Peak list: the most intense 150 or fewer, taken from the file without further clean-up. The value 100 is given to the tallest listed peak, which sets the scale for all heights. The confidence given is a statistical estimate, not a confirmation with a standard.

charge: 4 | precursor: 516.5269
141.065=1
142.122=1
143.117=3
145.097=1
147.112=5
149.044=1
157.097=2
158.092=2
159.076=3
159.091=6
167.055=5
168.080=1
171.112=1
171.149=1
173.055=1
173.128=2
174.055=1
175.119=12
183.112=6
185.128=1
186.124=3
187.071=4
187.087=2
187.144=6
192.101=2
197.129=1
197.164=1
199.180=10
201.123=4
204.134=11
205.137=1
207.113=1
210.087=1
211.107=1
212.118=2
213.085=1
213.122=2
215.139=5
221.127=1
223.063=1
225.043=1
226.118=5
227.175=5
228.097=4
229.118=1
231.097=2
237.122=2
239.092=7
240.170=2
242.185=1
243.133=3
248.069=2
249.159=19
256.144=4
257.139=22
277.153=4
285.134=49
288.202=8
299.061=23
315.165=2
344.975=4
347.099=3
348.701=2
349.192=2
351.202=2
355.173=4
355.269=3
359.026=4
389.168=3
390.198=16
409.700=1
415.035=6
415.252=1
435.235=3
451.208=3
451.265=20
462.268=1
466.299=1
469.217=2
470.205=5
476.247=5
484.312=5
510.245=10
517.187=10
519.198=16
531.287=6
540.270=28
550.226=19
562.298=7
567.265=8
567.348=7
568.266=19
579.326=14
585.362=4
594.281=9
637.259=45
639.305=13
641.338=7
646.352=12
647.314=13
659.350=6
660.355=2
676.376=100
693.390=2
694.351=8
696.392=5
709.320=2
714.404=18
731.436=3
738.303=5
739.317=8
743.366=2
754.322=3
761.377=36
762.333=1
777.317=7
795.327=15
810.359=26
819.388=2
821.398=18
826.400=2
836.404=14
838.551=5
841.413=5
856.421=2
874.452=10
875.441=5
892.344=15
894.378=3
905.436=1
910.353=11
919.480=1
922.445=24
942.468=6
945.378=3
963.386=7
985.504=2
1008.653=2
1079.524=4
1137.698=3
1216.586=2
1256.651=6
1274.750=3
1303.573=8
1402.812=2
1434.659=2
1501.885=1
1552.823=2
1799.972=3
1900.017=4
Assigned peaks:
* 175.119 = y1 +R
* 288.202 = y2 +L
* 838.551 = y7
* 1008.653 = y9 +GL
* 1137.698 = y10 +E
* 1274.750 = y11 +H
* 1402.812 = y12 +Q
* 1501.885 = y13 +V
* 1900.017 = y16 +TC[+57.0215]H
* 158.092 = y1-NH3
* 186.124 = y3-H2O²⁺
* 693.390 = y12-NH3²⁺
* 237.122 = a2
ID: YTC[+57.0215]HVQHEGLPK[+14.0157]PLTLR
Est. probability: 0.35
Other candidates: none of these 0.65

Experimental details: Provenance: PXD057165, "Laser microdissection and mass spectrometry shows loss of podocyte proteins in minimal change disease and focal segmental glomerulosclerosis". The sample under study is from Homo sapiens. Observational proteomic study comparing podocyte proteins in laser-microdissected glomeruli from kidney biopsies of adults with minimal change disease and primary focal segmental glomerulosclerosis against membranous nephropathy (proteinuric control) and time-zero kidney transplant biopsies (nonproteinuric control). Each case was processed and analysed separately by label-free LC-MS/MS. Proteolysis: trypsin. The instrument used was Q Exactive.